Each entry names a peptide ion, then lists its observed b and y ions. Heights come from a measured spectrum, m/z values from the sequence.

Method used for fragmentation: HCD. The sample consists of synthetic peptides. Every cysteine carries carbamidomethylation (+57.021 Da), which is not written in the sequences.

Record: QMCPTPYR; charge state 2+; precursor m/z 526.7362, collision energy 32
175.119 9 y1
260.106 10 b2
317.171 8 y5 2+
338.182 2 y2
397.187 8 y6 2+
420.137 6 b3
435.235 29 y3
536.283 9 y4
633.336 100 y5
793.366 51 y6
924.407 6 y7

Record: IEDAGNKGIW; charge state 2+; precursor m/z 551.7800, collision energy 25
205.097 69 y1
243.134 82 b2
318.181 4 y2
358.161 22 b3
393.193 2 b8 2+
429.198 6 b4
449.735 2 b9 2+
495.238 4 y9 2+
503.298 4 y4
600.262 1 b6
617.341 3 y5
674.362 25 y6
728.357 3 b7
745.399 20 y7
785.379 15 b8
860.426 100 y8
898.463 60 b9
989.469 24 y9

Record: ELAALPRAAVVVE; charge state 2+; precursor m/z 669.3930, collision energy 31
148.060 44 y1
243.134 30 b2
247.129 87 y2
314.171 24 b3
346.197 5 y3
385.208 25 b4
447.264 10 b9 2+
496.798 14 b10 2+
498.292 6 b5
546.332 4 b11 2+
743.441 2 y7
822.483 4 b8
840.494 86 y8
893.520 13 b9
953.578 21 y9
992.589 61 b10
1024.615 24 y10
1091.657 100 b11
1095.652 35 y11
1190.726 12 b12

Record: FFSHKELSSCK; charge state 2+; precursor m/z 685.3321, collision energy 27
147.113 20 y1
295.144 20 b2
307.143 22 y2
382.176 5 b3
394.175 14 y3
481.208 22 y4
494.748 35 y8 2+
519.235 15 b4
538.264 100 y9 2+
594.292 24 y5
611.798 32 y10 2+
647.330 23 b5
723.334 36 y6
776.373 16 b6
851.429 39 y7
889.457 15 b7
976.489 11 b8
988.488 22 y8
1063.521 8 b9
1075.520 39 y9
1223.551 6 b10

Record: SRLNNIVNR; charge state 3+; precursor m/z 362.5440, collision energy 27
175.119 12 y1
194.619 1 y3 2+
244.140 4 b2
289.162 30 y2
293.159 5 b5 2+
357.224 2 b3
388.230 100 y3
471.267 16 b4
501.314 6 y4
585.310 79 b5
698.394 3 b6

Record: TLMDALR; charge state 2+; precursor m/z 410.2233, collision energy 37
175.119 88 y1
215.139 38 b2
288.203 4 y2
359.240 85 y3
474.267 41 y4
605.308 100 y5
718.392 8 y6